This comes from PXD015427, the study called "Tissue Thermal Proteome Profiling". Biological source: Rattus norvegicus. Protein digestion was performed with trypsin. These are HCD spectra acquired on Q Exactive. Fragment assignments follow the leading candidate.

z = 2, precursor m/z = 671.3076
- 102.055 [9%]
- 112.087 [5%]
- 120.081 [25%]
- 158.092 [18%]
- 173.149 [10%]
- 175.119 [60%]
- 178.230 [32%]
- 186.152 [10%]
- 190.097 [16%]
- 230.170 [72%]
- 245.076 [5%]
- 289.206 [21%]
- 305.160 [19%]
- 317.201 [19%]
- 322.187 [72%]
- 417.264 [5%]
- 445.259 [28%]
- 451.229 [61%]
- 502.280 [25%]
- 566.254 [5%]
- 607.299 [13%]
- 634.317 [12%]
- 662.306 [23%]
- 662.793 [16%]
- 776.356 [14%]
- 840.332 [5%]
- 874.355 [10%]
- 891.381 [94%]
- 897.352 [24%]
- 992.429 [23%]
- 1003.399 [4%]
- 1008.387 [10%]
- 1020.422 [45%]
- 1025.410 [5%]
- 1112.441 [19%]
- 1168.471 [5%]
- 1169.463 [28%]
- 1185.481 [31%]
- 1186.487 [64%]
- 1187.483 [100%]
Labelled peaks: 102.055 (imm(E)), 112.087 (imm(R-NH3)), 120.081 (imm(F)), 158.092 (y1-NH3), 175.119 (y1), 230.170 (tag ion), 245.076 (int DE), 289.206 (a1), 305.160 (y2-NH3), 317.201 (b1), 322.187 (y2), 417.264 (a2), 445.259 (b2), 451.229 (y3), 502.280 (b3), 566.254 (y4), 634.317 (a4), 662.306 (b4), 662.793 (precursor-NH3++), 776.356 (b5), 840.332 (y6), 874.355 (b6-NH3), 891.381 (b6), 897.352 (y7), 992.429 (a7), 1003.399 (b7-NH3), 1008.387 (y8-NH3), 1020.422 (b7), 1025.410 (y8)
Hits:
1. [TMT6plex]-SQGC[Carbamidomethyl]NDEFR | very high
Modifications: a TMT 6/10/11-plex tag on the N-terminus and carbamidomethylation on C4 | Theoretical neutral mass: 1340.5982 Da | Share of listed intensity explained: 69% | Protein match: N-alpha-acetyltransferase 25, NatB auxiliary subunit (Naa25, Q6QI44) | Position in protein: 336-344 | Protein's organism: Rattus norvegicus | Order not shown by the fragments: none